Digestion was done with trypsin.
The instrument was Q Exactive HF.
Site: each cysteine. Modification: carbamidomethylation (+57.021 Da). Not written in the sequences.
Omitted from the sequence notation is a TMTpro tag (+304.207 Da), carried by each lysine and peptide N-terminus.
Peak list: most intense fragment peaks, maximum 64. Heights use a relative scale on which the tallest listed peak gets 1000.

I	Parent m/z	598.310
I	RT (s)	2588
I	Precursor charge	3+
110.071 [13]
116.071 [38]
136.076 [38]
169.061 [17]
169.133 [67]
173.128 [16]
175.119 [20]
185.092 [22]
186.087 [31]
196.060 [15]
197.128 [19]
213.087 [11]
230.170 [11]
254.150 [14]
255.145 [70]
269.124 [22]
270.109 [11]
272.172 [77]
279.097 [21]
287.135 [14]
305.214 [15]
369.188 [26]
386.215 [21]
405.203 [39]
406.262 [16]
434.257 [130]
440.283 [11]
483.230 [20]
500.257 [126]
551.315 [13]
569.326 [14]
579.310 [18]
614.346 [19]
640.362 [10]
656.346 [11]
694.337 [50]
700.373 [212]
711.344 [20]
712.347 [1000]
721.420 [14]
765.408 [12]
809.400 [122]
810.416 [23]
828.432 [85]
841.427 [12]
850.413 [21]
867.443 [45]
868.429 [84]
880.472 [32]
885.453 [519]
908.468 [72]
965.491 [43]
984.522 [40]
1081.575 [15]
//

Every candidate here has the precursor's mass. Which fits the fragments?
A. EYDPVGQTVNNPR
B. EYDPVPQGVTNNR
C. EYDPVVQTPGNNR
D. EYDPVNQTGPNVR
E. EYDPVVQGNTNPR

EYDPVGQTVNNPR, option A.

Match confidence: 99%
Ion assignments:
136.076	imm. Y
169.133	int PV-28
175.119	y1
185.092	int DP-28
186.087	int GQ
197.128	int PV
213.087	int DP
254.150	int PVG
255.145	y2-17
269.124	int GQT-18
272.172	y2
279.097	int YD
287.135	int GQT
305.214	intact tag
369.188	y3-17
386.215	y3
406.262	a1
434.257	b1
483.230	y4-17
500.257	y4
569.326	a2
579.310	b2-18
694.337	b3-18
700.373	y6
712.347	b3
809.400	b4
810.416	y7-18
828.432	y7
867.443	y8-18
868.429	y8-17
880.472	a5
885.453	y8
908.468	b5
965.491	b6
984.522	y9
1081.575	y10